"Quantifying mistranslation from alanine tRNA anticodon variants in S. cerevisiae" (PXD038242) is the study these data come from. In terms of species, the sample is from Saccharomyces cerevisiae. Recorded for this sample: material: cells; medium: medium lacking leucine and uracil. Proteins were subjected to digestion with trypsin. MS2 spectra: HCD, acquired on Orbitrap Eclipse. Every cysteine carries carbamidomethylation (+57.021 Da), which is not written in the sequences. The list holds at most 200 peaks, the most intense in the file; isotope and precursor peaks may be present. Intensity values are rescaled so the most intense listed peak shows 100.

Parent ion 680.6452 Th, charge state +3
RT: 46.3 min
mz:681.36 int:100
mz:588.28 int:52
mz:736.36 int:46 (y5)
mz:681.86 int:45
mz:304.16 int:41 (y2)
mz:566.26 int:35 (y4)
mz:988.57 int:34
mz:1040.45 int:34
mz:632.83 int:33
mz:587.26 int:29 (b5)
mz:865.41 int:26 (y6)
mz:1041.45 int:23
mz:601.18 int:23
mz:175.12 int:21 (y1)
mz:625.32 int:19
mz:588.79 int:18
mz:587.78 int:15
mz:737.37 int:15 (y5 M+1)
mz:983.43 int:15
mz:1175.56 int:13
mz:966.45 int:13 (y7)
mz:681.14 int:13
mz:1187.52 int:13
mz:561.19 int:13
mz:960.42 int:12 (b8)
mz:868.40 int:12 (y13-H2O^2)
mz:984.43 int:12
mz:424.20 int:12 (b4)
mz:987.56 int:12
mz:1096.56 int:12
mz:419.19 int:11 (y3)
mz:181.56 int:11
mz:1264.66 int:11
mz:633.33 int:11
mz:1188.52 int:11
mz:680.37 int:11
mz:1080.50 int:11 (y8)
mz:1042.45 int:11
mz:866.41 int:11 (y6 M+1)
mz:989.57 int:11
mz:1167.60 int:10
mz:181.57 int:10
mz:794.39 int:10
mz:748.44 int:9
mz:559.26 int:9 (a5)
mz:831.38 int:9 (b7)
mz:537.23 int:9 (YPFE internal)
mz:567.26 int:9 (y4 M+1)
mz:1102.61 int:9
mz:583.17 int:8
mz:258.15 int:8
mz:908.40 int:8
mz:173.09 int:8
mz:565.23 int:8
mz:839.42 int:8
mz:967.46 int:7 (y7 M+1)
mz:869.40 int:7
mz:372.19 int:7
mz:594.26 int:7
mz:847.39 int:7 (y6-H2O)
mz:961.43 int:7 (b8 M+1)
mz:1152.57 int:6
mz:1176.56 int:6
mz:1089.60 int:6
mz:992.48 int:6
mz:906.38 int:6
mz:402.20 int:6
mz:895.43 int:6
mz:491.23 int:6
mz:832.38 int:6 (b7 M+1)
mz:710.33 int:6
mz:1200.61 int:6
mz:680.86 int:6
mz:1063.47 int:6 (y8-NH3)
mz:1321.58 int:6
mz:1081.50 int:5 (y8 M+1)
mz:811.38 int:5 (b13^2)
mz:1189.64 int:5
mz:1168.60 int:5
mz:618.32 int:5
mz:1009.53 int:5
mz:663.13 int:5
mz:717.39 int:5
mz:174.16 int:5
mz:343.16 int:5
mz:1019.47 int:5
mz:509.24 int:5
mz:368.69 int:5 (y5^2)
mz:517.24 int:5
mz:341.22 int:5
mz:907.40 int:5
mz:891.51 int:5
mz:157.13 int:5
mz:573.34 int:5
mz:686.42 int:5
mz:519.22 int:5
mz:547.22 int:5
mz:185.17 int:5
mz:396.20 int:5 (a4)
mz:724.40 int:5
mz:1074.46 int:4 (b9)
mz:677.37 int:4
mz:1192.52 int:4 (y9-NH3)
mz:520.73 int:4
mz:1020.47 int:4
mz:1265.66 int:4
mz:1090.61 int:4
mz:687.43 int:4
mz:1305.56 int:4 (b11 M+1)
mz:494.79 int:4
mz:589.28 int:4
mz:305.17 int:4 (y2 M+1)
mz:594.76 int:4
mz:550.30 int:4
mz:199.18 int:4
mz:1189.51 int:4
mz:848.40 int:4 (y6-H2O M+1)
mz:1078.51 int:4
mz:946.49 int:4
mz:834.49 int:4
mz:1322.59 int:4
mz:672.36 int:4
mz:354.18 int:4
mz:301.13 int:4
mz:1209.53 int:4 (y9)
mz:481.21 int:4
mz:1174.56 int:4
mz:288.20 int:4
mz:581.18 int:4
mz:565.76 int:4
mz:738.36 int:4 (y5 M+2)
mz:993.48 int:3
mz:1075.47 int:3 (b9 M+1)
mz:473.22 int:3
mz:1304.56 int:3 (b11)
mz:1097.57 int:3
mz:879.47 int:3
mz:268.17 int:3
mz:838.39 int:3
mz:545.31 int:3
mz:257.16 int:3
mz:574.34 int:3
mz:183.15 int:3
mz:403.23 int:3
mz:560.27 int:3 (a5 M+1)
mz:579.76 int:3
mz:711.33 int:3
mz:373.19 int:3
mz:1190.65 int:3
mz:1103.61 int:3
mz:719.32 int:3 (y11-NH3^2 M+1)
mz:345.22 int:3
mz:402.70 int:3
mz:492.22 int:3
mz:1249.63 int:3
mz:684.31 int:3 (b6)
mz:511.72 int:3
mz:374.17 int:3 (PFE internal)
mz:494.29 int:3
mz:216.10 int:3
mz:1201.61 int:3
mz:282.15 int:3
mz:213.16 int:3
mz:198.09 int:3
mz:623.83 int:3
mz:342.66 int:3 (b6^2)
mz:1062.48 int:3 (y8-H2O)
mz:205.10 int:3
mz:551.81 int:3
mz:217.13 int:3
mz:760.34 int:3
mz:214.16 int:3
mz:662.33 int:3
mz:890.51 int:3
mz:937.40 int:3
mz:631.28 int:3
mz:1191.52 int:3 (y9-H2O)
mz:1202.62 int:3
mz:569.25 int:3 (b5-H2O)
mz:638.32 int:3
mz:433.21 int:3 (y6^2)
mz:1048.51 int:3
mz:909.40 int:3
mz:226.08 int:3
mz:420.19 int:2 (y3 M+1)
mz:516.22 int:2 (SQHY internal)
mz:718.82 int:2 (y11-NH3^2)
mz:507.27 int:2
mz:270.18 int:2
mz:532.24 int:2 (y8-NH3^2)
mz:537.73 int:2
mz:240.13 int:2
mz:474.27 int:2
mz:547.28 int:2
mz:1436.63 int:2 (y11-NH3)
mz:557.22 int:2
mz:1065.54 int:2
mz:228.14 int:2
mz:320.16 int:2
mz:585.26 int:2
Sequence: ASQHYPFENTEK(ac)FDER (0.99)
PTMs: acetylation on K12
Elemental formula: C90H126N24O31
Monoisotopic mass: 2038.9021 Da
Error: +5.7 ppm
Bond coverage: 12 of 15
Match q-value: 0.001
Protein match: Isoleucine--tRNA ligase, cytoplasmic (ILS1, P09436)
Position in protein: 538-553
Organism: Saccharomyces cerevisiae
Measured neutral mass: 2038.914 Da
Stretches of unproven order: A1-H4